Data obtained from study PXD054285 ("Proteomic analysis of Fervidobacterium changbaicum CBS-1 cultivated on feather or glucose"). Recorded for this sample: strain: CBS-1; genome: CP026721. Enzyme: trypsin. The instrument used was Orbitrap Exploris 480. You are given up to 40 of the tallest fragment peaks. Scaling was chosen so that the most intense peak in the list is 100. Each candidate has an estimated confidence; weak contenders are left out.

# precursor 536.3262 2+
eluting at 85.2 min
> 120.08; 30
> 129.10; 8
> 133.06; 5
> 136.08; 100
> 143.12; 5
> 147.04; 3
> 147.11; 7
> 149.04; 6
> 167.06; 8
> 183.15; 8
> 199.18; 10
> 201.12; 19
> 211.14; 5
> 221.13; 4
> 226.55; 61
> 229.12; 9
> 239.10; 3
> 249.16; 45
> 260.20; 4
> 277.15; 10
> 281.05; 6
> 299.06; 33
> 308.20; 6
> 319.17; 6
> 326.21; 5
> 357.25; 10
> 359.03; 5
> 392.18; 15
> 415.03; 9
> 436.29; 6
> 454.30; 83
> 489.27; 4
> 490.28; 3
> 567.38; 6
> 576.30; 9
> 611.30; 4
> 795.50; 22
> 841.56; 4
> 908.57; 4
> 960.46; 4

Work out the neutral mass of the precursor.
That works out to 1070.638 Da: (m/z − 1.00728) × 2.

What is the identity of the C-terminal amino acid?
It is lysine (K).

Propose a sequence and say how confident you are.
YLDLIPPLK (99%)

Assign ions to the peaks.
129.10 → y1-H2O+
136.08 → imm. Y
147.11 → y1+
183.15 → internal-IP-CO
201.12 → internal-LD-CO
211.14 → internal-IP
229.12 → internal-LD
249.16 → a2+
260.20 → y2+
277.15 → b2+
308.20 → internal-IPP
357.25 → y3+
392.18 → b3+
436.29 → y4-H2O+
454.30 → y4+
567.38 → y5+
795.50 → y7+
908.57 → y8+

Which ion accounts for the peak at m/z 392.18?
m/z 392.18 is labelled b3+, which refers to the first 3 residues (YLD), charge 1+.

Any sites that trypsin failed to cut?
It has none.

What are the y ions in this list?
y1, y2, y3, y4, y5, y7 and y8.

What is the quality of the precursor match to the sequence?
Error +0.2 ppm vs. calculated m/z 536.3261.